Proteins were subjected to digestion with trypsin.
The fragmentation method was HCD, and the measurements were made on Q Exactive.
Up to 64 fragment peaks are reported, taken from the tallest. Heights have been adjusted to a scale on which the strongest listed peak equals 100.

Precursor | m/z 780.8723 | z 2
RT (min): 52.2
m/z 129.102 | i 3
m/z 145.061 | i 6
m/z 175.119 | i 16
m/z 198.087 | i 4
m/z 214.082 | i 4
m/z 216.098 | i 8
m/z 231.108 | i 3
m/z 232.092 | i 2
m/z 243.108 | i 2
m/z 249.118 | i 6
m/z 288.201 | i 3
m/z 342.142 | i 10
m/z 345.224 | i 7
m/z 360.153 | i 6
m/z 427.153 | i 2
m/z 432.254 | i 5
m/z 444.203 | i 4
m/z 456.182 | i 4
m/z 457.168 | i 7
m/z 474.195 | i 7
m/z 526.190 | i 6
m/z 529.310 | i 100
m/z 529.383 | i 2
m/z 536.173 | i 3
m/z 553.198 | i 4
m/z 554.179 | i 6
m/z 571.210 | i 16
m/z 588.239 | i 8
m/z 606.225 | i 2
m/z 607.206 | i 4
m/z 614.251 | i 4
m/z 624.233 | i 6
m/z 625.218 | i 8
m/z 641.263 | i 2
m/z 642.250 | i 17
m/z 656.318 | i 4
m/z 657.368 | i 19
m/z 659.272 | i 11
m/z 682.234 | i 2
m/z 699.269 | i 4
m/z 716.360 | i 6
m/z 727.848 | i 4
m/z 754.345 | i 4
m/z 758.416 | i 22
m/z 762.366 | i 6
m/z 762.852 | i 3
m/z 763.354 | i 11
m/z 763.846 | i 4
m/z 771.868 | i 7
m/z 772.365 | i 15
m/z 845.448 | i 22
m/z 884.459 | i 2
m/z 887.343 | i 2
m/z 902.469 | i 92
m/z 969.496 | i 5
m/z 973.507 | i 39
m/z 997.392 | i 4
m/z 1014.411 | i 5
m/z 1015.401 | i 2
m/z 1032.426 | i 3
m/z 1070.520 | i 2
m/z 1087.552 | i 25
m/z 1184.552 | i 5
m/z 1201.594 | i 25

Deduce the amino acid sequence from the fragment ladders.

The neutral mass calculated from the precursor m/z 780.8723 and charge 2+ is 1559.730 Da.

y series, read from the C-terminus, starting from water plus a proton (19.018):
y1 175.119: +156.101 = R
y2 288.201: +113.082 = L/I
y3 345.224: +57.023 = G
y4 432.254: +87.030 = S
y5 529.310: +97.056 = P
y6 657.368: +128.058 = Q
y7 758.416: +101.048 = T
y8 845.448: +87.032 = S
y9 902.469: +57.021 = G
y10 973.507: +71.038 = A
y11 1087.552: +114.045 = N
y12 1201.594: +114.042 = N
Difference between MH+ and the last y ion: 359.14 = a gap, left open

From the N-terminus, the b series, with one proton (1.007) as its origin:
b2 145.061: +144.054 = a gap consistent with G + S
b3 232.092: +87.031 = S
b4 360.153: +128.061 = Q
b5 474.195: +114.042 = N
b6 588.239: +114.044 = N
b7 659.272: +71.033 = A
b? 1032.426: +373.154 = a gap, left open

These steps get as far as [gap 144.054]SQNNAGSTQPSGLR, leaving the gaps open. Each L may be isoleucine.

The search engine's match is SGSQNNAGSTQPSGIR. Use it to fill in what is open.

144.054 = SG (calculated 144.053)
Calculated mass 1559.729 Da; observed 1559.730 Da.

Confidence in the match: 99%
Peak annotations: 529.310: y5, 902.469: y9, 973.507: y10, 1201.594: y12, 1087.552: y11, 758.416: y7, 845.448: y8, 657.368: y6, 642.250: b7-NH3, 175.119: y1, 571.210: b6-NH3, 772.365: precursor-NH3++, 659.272: b7, 342.142: b4-H2O, 588.239: b6, 216.098: int(SQ), 474.195: b5, 345.224: y3, 771.868: precursor-H2O++, 457.168: b5-NH3, 145.061: b2, 360.153: b4, 432.254: y4, 1014.411: b11-H2O, 1184.552: y12-NH3, 214.082: b3-H2O, 699.269: b8-NH3, 456.182: b5-H2O, 656.318: y13-H2O++, 198.087: int(SQ-H2O), 1032.426: b11, 288.201: y2, 1070.520: y11-NH3, 232.092: b3, 887.343: b10-NH3, 243.108: int(QN), 884.459: y9-H2O, 641.263: b7-H2O, 1015.401: b11-NH3